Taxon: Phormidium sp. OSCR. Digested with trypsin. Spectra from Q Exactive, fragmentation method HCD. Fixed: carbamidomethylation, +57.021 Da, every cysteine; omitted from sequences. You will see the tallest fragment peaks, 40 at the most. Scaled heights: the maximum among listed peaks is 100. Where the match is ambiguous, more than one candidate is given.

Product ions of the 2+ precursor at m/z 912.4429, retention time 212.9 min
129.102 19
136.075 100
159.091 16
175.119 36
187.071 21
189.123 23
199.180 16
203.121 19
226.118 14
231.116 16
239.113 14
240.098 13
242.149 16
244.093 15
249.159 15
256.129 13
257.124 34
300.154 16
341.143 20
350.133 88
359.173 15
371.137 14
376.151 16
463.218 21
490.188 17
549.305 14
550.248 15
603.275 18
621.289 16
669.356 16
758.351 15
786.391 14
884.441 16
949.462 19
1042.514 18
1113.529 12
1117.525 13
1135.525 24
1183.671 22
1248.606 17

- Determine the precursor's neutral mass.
  Taking the proton mass 1.00728 off the m/z and then multiplying by 2 gives 1822.871 Da.

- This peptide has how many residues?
  17 amino acid residues.

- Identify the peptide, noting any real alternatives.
  1) GEYLSASQLDALQQMVA, 99%

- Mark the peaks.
  m/z 189.123: y2
m/z 187.071: b2
m/z 350.133: b3
m/z 463.218: b4
m/z 550.248: b5
m/z 621.289: b6
m/z 949.462: b9
m/z 1135.525: b11
m/z 1248.606: b12
m/z 603.275: b6-H2O
m/z 203.121: internal-MV-CO
m/z 231.116: internal-MV
m/z 242.149: internal-QL
m/z 257.124: internal-QQ
m/z 300.154: internal-LDA
m/z 359.173: internal-QMV
m/z 136.075: immonium Y

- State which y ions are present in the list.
  y2.

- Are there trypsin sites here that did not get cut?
  Zero missed sites.

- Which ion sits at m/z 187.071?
  The m/z 187.071 peak is b2, meaning the first 2 residues (GE), charge 1+.